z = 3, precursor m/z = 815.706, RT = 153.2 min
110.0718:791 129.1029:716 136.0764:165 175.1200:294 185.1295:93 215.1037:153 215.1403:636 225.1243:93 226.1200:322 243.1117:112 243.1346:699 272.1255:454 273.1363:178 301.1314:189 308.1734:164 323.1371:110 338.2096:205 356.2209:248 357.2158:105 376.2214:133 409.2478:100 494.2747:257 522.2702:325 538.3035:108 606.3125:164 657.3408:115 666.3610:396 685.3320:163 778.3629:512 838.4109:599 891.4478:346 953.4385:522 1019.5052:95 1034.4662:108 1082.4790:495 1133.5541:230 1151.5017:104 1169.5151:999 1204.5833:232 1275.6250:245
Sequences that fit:
* VDGLHYFSDNKSEDGDQTYVR: secure, 99%
Modifications: none
Chemical formula: C105H153N29O39
Backbone bonds with an ion: 12 of 20
Neutral mass: 2444.096 Da
Peak identities:
110.0718 Imm-H
136.0764 Imm-Y
175.1200 y1
215.1037 b2
272.1255 b3
273.1363 int(HY-CO)
301.1314 int(HY)
308.1734 int(GLH)
494.2747 a5
522.2702 b5
538.3035 y4
657.3408 a6
666.3610 y5
685.3320 b6
838.4109 y7
953.4385 y8
1034.4662 b9
1082.4790 y9
1151.5017 y10-H2O
1169.5151 y10

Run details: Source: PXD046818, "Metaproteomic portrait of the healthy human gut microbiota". Conditions of this sample: organism: human gut metagenome; material: feces; clinical group: healthy. Proteolysis was carried out with trypsin. Fragmentation by HCD; spectra measured on orbitrap.